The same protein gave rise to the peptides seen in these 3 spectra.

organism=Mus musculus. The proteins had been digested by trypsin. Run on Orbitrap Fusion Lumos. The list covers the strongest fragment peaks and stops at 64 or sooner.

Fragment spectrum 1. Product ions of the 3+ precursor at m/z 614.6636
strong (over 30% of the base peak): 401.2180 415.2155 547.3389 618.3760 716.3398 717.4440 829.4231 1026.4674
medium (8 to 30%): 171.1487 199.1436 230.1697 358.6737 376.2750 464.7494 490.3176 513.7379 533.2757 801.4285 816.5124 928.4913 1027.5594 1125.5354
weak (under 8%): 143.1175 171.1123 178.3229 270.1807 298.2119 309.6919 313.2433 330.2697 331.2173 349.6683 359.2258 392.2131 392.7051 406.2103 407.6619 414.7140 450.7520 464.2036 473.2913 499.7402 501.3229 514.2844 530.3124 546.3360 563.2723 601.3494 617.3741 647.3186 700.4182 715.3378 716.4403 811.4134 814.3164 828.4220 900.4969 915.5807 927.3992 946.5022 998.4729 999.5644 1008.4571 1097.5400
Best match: [+229.1629]-TSDNS[+79.9663]IVVVAGNK[+229.1629]
Chance of being right: 0.99
Lower-ranked matches: nothing close
Identified fragments:
  376.2750 y1+
  490.3176 y2+
  547.3389 y3+
  618.3760 y4+
  309.6919 y4++
  717.4440 y5+
  359.2258 y5++
  816.5124 y6+
  915.5807 y7+
  331.2173 b1+
  533.2757 b3+
  647.3186 b4+
  814.3164 b5+
  927.3992 b6+
  1026.4674 b7+
  1125.5354 b8+
  473.2913 y2-NH3+
  530.3124 y3-NH3+
  601.3494 y4-NH3+
  700.4182 y5-NH3+
  716.3398 b5-H3PO4+
  829.4231 b6-H3PO4+
  928.4913 b7-H3PO4+
  1008.4571 b7-H2O+
  1027.5594 b8-H3PO4+
  998.4729 a7+
  1097.5400 a8+
  143.1175 internal VA-CO
  171.1123 internal VA
  171.1487 internal VV-CO
  199.1436 internal VV
  270.1807 internal VVA
  298.2119 internal VVV
  230.1697 intact tag

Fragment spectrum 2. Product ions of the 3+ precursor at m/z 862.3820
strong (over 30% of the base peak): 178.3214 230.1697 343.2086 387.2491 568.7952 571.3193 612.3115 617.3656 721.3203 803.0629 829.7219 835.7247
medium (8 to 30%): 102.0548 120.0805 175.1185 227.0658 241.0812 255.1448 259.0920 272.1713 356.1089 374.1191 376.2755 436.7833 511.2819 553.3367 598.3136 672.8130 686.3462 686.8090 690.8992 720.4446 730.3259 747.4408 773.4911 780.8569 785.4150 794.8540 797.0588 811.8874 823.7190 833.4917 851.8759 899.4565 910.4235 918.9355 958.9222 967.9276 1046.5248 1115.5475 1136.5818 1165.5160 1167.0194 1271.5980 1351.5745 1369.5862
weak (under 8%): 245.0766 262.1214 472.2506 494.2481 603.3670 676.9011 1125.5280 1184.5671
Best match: [+229.1629]-AK[+229.1629]DVC[+45.9877]DSC[+45.9877]S[+79.9663]FNVDVEAPR
Chance of being right: 0.99
Lower-ranked matches: nothing close
Identified fragments:
  175.1185 y1+
  272.1713 y2+
  343.2086 y3+
  472.2506 y4+
  571.3193 y5+
  686.3462 y6+
  785.4150 y7+
  899.4565 y8+
  1046.5248 y9+
  773.4911 b3+
  387.2491 b3++
  436.7833 b4++
  511.2819 b5++
  1136.5818 b6+
  568.7952 b6++
  612.3115 b7++
  686.8090 b8++
  255.1448 y2-NH3+
  1115.5475 y10-H3PO4+
  1351.5745 y12-H3PO4+
  721.3203 b9-H3PO4++
  794.8540 b10-H3PO4++
  851.8759 b11-H3PO4++
  958.9222 b13-H3PO4++
  829.7219 p-H3PO4+++
  102.0548 immonium E
  120.0805 immonium F
  230.1697 intact tag

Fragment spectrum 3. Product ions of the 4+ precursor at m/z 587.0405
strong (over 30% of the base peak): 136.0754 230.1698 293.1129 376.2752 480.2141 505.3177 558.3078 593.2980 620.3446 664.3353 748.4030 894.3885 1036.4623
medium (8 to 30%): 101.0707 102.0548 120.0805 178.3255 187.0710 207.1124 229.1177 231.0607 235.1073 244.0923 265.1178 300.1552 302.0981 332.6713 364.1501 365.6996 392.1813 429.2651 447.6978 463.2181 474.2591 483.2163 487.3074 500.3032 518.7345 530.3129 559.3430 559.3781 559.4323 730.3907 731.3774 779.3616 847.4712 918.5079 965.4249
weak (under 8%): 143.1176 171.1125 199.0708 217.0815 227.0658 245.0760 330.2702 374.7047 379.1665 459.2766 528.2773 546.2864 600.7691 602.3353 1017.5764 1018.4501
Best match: [+229.1629]-C[+45.9877]TLADDAAYEVAVQDEK[+229.1629]
Chance of being right: 0.99
Lower-ranked matches: nothing close
Identified fragments:
  376.2752 y1+
  505.3177 y2+
  620.3446 y3+
  748.4030 y4+
  374.7047 y4++
  847.4712 y5+
  918.5079 y6+
  1017.5764 y7+
  379.1665 b1+
  480.2141 b2+
  593.2980 b3+
  664.3353 b4+
  779.3616 b5+
  894.3885 b6+
  965.4249 b7+
  1036.4623 b8+
  487.3074 y2-H2O+
  602.3353 y3-H2O+
  730.3907 y4-H2O+
  731.3774 y4-NH3+
  365.6996 y4-H2O++
  1018.4501 b8-H2O+
  143.1176 internal VA-CO
  171.1125 internal VA
  187.0710 internal AD
  207.1124 internal AY-CO
  217.0815 internal DE-CO
  227.0658 internal DE-H2O
  229.1177 internal EV
  231.0607 internal DD
  235.1073 internal AY
  244.0923 internal QD
  245.0760 internal DE
  265.1178 internal YE-CO
  293.1129 internal YE
  300.1552 internal LAD
  302.0981 internal ADD
  364.1501 internal AYE
  392.1813 internal YEV
  463.2181 internal AYEV
  101.0707 immonium Q
  102.0548 immonium E
  136.0754 immonium Y
  230.1698 intact tag

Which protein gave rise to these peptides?
Myosin-binding protein C, fast-type (Mybpc2, Q5XKE0).

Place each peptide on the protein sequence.
AKDVCDSCSFNVDVEAPR (136-153), CTLADDAAYEVAVQDEK (313-329), TSDNSIVVVAGNK (544-556).

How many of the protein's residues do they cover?
Together they cover 48 out of 1136 residues (4%).